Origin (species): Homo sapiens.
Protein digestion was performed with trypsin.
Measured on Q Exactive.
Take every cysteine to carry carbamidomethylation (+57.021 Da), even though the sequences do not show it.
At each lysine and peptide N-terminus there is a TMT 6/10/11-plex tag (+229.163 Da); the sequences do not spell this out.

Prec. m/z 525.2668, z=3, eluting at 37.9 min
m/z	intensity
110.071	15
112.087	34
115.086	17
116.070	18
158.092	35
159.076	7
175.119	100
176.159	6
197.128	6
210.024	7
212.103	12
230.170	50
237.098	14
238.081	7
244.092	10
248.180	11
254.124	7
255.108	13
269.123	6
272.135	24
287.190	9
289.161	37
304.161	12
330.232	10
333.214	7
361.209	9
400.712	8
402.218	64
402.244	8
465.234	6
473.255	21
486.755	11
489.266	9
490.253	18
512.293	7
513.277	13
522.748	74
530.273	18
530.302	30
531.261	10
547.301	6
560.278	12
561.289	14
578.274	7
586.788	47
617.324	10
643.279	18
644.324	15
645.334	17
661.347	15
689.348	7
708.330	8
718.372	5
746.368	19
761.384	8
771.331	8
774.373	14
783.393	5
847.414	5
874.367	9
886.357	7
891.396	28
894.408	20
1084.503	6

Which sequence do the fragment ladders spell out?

A neutral mass of 1572.779 Da follows from the precursor at m/z 525.2668 with charge 3+.

Reading the y ions from the C-terminus, with water plus a proton (19.018) as the start:
y1 175.119: +156.101 = R
y2 289.161: +114.042 = N
y3 402.244: +113.083 = L/I
y4 530.302: +128.058 = Q
y5 645.334: +115.032 = D
y6 774.373: +129.039 = E
Last y -> MH+ (whole peptide): 799.41 = a gap of unknown composition

b ladder, starting at 1.007 for a proton, read from the N-terminus:
b1 287.190: +286.183 = G with the terminal +229.16
b2 402.218: +115.028 = D
b3 473.255: +71.037 = A
b4 530.273: +57.018 = G
b5 644.324: +114.051 = N

Between the cleavages of b 644.324 and y 774.373, by the precursor mass: 156.10 = R

Matched peptide: GDAGNREDQINR. Calculated mass: 1572.781 Da. These steps cannot tell L from I.

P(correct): 0.99
What each peak is: 175.119 is y1 | 522.748 is b8++ | 402.218 is b2 | 230.170 is whole tag | 289.161 is y2 | 158.092 is y1-NH3 | 112.087 is R-NH3 immonium | 530.302 is y4 | 272.135 is y2-NH3 | 473.255 is b3 | 530.273 is b4 | 645.334 is y5 | 644.324 is b5 | 774.373 is y6 | 513.277 is y4-NH3 | 244.092 is int(DQ) | 287.190 is b1 | 402.244 is y3 | 400.712 is b6++ | 512.293 is y4-H2O | 465.234 is b7++ | 1084.503 is y9-NH3 | 783.393 is b6-NH3